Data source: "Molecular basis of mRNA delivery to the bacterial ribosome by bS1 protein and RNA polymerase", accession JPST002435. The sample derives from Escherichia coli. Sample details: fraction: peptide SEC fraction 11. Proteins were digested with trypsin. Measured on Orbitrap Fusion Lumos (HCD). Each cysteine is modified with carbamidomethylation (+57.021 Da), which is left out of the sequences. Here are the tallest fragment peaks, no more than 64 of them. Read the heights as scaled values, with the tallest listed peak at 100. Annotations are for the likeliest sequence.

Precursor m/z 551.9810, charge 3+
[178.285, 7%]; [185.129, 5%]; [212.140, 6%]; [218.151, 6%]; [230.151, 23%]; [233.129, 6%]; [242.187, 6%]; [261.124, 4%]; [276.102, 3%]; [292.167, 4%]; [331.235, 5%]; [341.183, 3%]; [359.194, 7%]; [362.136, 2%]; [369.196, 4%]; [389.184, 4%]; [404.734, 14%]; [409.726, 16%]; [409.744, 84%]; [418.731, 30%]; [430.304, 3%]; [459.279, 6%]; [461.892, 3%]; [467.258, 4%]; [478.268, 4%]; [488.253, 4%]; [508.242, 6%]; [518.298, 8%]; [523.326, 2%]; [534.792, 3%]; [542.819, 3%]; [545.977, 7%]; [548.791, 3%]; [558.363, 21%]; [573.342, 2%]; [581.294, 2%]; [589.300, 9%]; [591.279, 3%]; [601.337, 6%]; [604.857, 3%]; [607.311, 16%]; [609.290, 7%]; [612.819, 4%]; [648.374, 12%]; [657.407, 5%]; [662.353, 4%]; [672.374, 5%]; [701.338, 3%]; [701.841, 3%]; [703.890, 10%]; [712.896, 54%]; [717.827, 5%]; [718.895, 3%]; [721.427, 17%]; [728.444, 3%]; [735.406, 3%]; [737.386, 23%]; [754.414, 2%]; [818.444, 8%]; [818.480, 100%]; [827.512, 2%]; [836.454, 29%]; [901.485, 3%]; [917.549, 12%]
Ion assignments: {"y2 +AK": 218.151, "y3 +L": 331.235, "y4 +V": 430.304, "y6 +GA": 558.363, "y7 +Y": 721.427, "y8 +P": 818.480, "y8^2+": 409.744, "y9 +V": 917.549, "y9^2+": 459.279, "y10^2+ +K": 523.326, "y11^2+ +Y": 604.857, "y12^2+ +S": 648.374, "y13^2+ +E": 712.896, "y14^3+ +K": 518.298, "b2 +TK": 230.151, "b3 +E": 359.194, "b5 +SY": 609.290, "b6 +K": 737.386, "b6^2+": 369.196, "b7 +V": 836.454, "b7^2+": 418.731, "b8^2+ +P": 467.258, "b9^2+ +Y": 548.791, "b11^2+ +GA": 612.819, "b12^2+ +V": 662.353, "b13^2+ +L": 718.895, "b14^2+ +A": 754.414, "y13-H2O^2+": 703.890, "b2-H2O": 212.140, "b3-H2O": 341.183, "b5-H2O": 591.279, "b7-H2O": 818.444, "b7-H2O^2+": 409.726, "a5": 581.294, "parent-H2O^3+": 545.977, "internal LA": 185.129, "internal PY-CO": 233.129, "internal PY": 261.124, "internal YK": 292.167, "internal PYGA": 389.184, "internal SYKV": 478.268, "internal PYGAV": 488.253, "internal KESY": 508.242, "internal PYGAVL": 601.337}
Peptide call: TKESYKVPYGAVLAK [0.99]
Theoretical neutral mass: 1652.9138 Da
Cleavages seen: 13 of 14
Protein match: DNA-directed RNA polymerase subunit beta' (rpoC, P0A8T8)
Protein positions: 991-1005
Species: Escherichia coli
Stretches of unproven order: G10-A11